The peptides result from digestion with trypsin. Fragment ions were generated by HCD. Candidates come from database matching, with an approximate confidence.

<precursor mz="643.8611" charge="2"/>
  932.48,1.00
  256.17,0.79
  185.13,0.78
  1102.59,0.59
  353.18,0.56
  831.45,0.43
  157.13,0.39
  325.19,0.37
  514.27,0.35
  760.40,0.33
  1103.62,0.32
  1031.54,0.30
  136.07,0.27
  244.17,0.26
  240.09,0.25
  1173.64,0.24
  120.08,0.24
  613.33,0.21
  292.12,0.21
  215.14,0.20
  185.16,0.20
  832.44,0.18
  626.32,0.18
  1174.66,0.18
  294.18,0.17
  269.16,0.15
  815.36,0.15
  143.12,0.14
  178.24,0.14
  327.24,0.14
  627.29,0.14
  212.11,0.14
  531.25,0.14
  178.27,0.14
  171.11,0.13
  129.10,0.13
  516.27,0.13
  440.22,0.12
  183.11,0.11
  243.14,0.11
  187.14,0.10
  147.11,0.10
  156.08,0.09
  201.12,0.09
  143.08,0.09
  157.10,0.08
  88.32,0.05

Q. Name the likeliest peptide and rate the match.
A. IAAVTAFVGYFK 99%

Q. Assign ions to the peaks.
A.
147.11 y1
294.18 y2
514.27 y4
613.33 y5
760.40 y6
831.45 y7
932.48 y8
1031.54 y9
516.27 y9^2
1102.59 y10
1173.64 y11
185.13 b2
256.17 b3
129.10 y1-H2O
440.22 y3-NH3
157.13 a2
143.08 int. AA
143.12 int. AV-CO
171.11 int. AV
201.12 int. VT
120.08 imm(F)
136.07 imm(Y)

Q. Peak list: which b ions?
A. b2 and b3.

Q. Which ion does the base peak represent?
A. Peak m/z 932.48 -> y8: the last 8 residues (TAFVGYFK), charge 1+.

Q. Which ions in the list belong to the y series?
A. y1, y2, y4, y5, y6, y7, y8, y9, y10 and y11.